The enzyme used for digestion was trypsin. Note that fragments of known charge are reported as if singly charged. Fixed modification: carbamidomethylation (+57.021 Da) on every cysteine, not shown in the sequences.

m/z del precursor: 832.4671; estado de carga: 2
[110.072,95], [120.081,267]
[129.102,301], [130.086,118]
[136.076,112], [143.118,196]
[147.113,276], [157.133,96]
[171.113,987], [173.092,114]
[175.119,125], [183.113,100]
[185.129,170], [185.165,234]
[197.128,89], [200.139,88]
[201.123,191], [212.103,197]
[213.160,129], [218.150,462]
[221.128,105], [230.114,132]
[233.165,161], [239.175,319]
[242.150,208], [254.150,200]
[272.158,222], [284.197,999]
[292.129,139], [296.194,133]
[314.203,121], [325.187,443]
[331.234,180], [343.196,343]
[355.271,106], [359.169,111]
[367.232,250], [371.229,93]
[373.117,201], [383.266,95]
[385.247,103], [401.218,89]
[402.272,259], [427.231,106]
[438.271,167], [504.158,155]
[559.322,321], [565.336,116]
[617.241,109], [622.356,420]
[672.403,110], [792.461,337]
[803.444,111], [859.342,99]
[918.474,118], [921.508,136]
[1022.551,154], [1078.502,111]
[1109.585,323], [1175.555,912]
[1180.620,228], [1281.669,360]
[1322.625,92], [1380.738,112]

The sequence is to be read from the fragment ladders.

Precursor (2+) at m/z 832.4671: neutral mass 1662.920 Da.

The y ladder begins at 19.018 (water plus a proton) and is read from the C-terminus:
y1 147.113: +128.095 = K
y2 218.150: +71.037 = A
y3 331.234: +113.084 = L/I
y4 402.272: +71.038 = A
y5 565.336: +163.064 = Y
y6 622.356: +57.020 = G
y8 792.461: +170.105 = a gap that may be A + V, or G + L/I (this step gives no order)
y9 921.508: +129.047 = E
y10 1022.551: +101.043 = T
y11 1109.585: +87.034 = S
y12 1180.620: +71.035 = A
y13 1281.669: +101.049 = T
y14 1380.738: +99.069 = V
Subtract the last y ion from the whole peptide (MH+): 283.19 = an unresolved gap

Reading from the N-terminal end, the b series starts at a proton (1.007):
b2 171.113: +170.106 = a gap that may be A + V, or G + L/I (this step gives no order)
b3 284.197: +113.084 = L/I
b4 383.266: +99.069 = V

So far the sequence reads {170.106}LVTASTE{170.105}GYALAK, with masses in place of the unread parts. Mass does not tell L from I, so L stands for either.

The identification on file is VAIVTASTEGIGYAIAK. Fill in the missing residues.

VA accounts for the 170.106 gap (calc. 170.106).
GI accounts for the 170.105 gap (calc. 170.106).
Total: 1662.919 Da calculated, 1662.920 Da from the precursor.

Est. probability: 99%
Fragment assignments: 147.113 y1; 218.150 y2; 331.234 y3; 402.272 y4; 565.336 y5; 622.356 y6; 792.461 y8; 921.508 y9; 1022.551 y10; 1109.585 y11; 1180.620 y12; 1281.669 y13; 1380.738 y14; 171.113 b2; 284.197 b3; 383.266 b4; 129.102 y1-H2O; 130.086 y1-NH3; 200.139 y2-H2O; 201.123 y2-NH3; 385.247 y4-NH3; 143.118 a2; 355.271 a4; 157.133 internal AI-CO; 173.092 internal TA; 185.129 internal AI; 185.165 internal IV-CO; 213.160 internal IV; 254.150 internal VTA-H2O; 272.158 internal VTA; 292.129 internal GYA; 136.076 imm(Y)